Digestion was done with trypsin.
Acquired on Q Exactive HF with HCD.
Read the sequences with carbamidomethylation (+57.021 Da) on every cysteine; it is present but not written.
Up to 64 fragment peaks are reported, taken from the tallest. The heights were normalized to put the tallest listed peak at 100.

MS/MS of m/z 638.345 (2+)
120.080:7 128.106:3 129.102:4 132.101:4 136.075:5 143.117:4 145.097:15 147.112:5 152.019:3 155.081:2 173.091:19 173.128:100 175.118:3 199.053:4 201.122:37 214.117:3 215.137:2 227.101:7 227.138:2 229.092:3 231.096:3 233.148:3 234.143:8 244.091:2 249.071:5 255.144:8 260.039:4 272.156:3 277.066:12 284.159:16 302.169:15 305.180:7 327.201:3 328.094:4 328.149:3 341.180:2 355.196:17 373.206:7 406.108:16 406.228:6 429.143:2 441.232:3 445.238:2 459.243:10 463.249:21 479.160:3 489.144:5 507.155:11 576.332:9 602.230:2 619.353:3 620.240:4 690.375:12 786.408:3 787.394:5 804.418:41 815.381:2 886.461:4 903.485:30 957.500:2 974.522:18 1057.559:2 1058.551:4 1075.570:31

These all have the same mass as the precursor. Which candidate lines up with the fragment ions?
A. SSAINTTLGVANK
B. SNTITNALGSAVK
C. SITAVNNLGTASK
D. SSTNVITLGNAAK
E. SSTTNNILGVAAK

C
Totals of matched b and y ions: 1 for A, 1 for B, 14 for C, 2 for D and 2 for E.

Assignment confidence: near certain
Annotation: 147.11 is y1+ | 234.14 is y2+ | 305.18 is y3+ | 406.23 is y4+ | 463.25 is y5+ | 576.33 is y6+ | 690.38 is y7+ | 804.42 is y8+ | 903.49 is y9+ | 974.52 is y10+ | 1075.57 is y11+ | 201.12 is b2+ | 302.17 is b3+ | 373.21 is b4+ | 129.10 is y1-H2O+ | 445.24 is y5-H2O+ | 786.41 is y8-H2O+ | 787.39 is y8-NH3+ | 886.46 is y9-NH3+ | 957.50 is y10-NH3+ | 1057.56 is y11-H2O+ | 1058.55 is y11-NH3+ | 284.16 is b3-H2O+ | 355.20 is b4-H2O+ | 173.13 is a2+ | 145.10 is internal-TA-CO | 155.08 is internal-TA-H2O | 173.09 is internal-TA | 214.12 is internal-VN | 215.14 is internal-IT | 229.09 is internal-NN